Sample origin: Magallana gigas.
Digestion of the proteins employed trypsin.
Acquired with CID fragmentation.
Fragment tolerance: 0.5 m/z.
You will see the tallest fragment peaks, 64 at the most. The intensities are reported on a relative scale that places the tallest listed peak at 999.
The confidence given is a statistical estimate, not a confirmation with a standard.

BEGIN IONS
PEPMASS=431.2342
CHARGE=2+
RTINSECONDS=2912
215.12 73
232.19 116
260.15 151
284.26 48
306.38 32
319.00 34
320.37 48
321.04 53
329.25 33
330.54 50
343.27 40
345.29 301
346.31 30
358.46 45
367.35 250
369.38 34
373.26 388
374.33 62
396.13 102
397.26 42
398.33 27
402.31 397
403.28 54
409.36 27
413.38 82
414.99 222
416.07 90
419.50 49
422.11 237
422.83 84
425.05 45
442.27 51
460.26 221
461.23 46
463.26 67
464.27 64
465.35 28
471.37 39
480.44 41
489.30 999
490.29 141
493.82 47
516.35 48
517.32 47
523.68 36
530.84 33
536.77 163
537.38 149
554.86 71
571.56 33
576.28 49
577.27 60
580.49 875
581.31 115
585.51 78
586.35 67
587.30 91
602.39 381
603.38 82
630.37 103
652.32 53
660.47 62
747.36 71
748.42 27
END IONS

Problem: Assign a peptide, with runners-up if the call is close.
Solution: AGMISGIGR, probability 99%

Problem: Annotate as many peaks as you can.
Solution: 345.29 (y3); 402.31 (y4); 489.30 (y5); 602.39 (y6); 367.35 (y7++); 260.15 (b3); 373.26 (b4); 460.26 (b5); 517.32 (b6); 630.37 (b7); 215.12 (y2-NH3); 471.37 (y5-H2O); 442.27 (b5-H2O); 232.19 (y2 or a3); 422.11 (parent-H2O++); 374.33 (b4 M+1); 403.28 (y4 M+1); 461.23 (b5 M+1); 490.29 (y5 M+1); 603.38 (y6 M+1)

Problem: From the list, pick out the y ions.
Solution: y3, y4, y5, y6 and y7.

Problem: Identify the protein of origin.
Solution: methylcrotonoyl-CoA carboxylase (CGI_10020786, K1QJ46), residues 132 to 140 (shared; other genes: 2).

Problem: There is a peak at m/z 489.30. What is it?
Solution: m/z 489.30 corresponds to y5, i.e. the last 5 residues (SGIGR), charge 1+.